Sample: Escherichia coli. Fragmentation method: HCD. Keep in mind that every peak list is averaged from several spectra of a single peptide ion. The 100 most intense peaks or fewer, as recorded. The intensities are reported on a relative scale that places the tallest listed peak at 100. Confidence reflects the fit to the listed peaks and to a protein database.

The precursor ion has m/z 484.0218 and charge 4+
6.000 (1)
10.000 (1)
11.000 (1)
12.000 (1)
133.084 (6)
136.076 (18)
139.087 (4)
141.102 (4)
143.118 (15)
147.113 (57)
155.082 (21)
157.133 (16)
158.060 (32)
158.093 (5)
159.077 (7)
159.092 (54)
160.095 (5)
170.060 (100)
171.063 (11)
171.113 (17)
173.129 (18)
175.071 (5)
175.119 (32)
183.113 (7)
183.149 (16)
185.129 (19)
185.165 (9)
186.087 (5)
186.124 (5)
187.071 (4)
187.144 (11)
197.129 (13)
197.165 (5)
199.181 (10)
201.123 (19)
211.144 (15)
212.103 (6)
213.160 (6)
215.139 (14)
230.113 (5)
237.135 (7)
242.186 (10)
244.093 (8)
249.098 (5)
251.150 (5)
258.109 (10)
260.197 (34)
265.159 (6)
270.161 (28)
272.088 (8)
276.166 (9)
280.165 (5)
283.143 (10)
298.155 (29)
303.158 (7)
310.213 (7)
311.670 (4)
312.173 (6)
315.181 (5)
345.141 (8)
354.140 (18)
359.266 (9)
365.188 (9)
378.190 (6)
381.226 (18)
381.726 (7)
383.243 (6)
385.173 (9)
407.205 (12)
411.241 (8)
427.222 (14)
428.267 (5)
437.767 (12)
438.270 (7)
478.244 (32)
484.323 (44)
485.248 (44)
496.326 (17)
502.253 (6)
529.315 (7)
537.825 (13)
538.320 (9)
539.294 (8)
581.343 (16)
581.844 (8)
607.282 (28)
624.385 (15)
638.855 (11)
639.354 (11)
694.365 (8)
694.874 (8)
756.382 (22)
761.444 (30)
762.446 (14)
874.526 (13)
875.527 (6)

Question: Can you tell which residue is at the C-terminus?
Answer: K, lysine.

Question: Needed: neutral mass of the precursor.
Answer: The neutral mass is 1932.058 Da, from (m/z − 1.00728) × 4.

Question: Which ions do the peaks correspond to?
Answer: 147.113 y1, 158.093 b2(2+), 159.092 imm(W), 160.095 imm(W) 13C, 242.186 y2-H2O, 260.197 y2, 265.159 b4(2+), 298.155 b2-NH3, 315.181 b2, 345.141 int TQD, 359.266 y3, 365.188 int QHV, 378.190 b6-NH3(2+), 381.226 y6(2+), 381.726 y6(2+) 13C, 411.241 b3-NH3, 428.267 b3, 437.767 y7(2+), 438.270 y7(2+) 13C, 496.326 y4, 502.253 int HQHV, 529.315 b4, 537.825 y9(2+), 538.320 y9(2+) 13C, 581.343 y10(2+), 581.844 y10(2+) 13C, 624.385 y5, 638.855 y11(2+), 639.354 y11(2+) 13C, 694.365 y12-NH3(2+), 694.874 y12-NH3(2+) 13C, 761.444 y6, 762.446 y6 13C, 874.526 y7, 875.527 y7 13C

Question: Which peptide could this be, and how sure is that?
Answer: WKLTQDSSLLHQHVLK, very high